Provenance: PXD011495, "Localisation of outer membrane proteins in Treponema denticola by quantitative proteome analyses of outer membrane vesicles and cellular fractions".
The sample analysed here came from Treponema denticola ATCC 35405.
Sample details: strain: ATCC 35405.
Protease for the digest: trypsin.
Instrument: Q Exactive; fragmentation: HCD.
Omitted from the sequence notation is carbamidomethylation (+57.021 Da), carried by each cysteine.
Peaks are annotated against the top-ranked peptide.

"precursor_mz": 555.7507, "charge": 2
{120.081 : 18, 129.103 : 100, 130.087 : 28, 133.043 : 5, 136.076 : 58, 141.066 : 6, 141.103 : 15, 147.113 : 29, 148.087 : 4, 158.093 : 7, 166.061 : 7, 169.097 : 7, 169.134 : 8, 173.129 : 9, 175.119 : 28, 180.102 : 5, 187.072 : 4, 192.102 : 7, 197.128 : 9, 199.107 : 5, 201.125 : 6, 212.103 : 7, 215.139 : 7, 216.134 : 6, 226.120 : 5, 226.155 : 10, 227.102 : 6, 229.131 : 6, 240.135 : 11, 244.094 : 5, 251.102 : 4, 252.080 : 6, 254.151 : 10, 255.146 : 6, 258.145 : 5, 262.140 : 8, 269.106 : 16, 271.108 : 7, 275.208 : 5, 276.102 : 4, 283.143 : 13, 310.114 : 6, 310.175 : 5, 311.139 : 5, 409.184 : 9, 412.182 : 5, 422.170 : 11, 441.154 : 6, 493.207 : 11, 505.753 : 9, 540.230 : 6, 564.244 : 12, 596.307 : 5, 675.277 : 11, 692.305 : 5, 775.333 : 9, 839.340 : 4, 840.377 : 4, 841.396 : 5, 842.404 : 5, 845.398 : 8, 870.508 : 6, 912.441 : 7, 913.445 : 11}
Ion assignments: {"y1": 147.113, "y2": 262.140, "y3": 422.170, "y4": 493.207, "y5": 564.244, "y6": 692.305, "y7": 839.340, "y1-H2O": 129.103, "y1-NH3": 130.087, "y6-NH3": 675.277, "b2-H2O": 141.066, "b3-H2O": 254.151, "imm(C(cam))": 133.043}
Call: GTIM[Oxidation]QAACDK (very strong)
Formula: C43H75N13O17S2 | Calculated monoisotopic mass: 1109.4845 Da | Intensity explained: 36% | Bonds covered: 7 of 9 | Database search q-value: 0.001 | Source protein: Malonyl CoA-acyl carrier protein transacylase (TDE_0601, Q73Q43) | Position in protein: 117-126 | Taxon: Treponema denticola